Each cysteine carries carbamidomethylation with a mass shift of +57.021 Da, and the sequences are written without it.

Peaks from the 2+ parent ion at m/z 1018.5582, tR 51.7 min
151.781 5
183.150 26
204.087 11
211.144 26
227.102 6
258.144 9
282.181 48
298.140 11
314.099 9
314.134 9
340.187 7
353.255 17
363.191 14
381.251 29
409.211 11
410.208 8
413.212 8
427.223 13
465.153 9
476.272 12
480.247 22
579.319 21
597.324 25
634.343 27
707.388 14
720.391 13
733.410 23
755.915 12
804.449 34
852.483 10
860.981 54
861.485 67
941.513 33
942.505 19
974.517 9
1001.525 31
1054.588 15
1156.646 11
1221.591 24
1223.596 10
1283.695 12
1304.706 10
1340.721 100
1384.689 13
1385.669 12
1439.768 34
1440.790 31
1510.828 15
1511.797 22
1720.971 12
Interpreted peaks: 183.150 -> internal-PL-CO, 211.144 -> internal-PL, 227.102 -> internal-EP, 258.144 -> y2-H2O, 282.181 -> internal-PLA, 298.140 -> b3-H2O, 314.134 -> internal-SEP, 340.187 -> internal-EPL, 363.191 -> y3, 381.251 -> internal-PLAV, 427.223 -> internal-SEPL, 476.272 -> y4, 579.319 -> b6-H2O, 597.324 -> b6, 634.343 -> y6, 720.391 -> y14^2, 733.410 -> y7, 755.915 -> y15^2, 804.449 -> y8, 852.483 -> y17-NH3^2, 860.981 -> y17^2, 861.485 -> y17^2 13C, 941.513 -> y9, 1054.588 -> y10, 1283.695 -> y12, 1340.721 -> y13, 1439.768 -> y14, 1510.828 -> y15, 1720.971 -> y17
ID: VSEPLAVGQTIHAVGTLSEK (confident)
Chemical formula: C89H150N24O30; Calculated mass: 2035.0950 Da; Precursor mass error: +3.4 ppm; Bonds covered: 12 of 19; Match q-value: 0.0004; Neutral mass: 2035.102 Da; Order not fixed by the main ion series: V1-E3, P4-L5, Q9-T10, G15-T16, S18-K20

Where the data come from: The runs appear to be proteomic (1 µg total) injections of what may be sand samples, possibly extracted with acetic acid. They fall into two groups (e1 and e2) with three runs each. Enzyme: trypsin. Ions fragmented via HCD.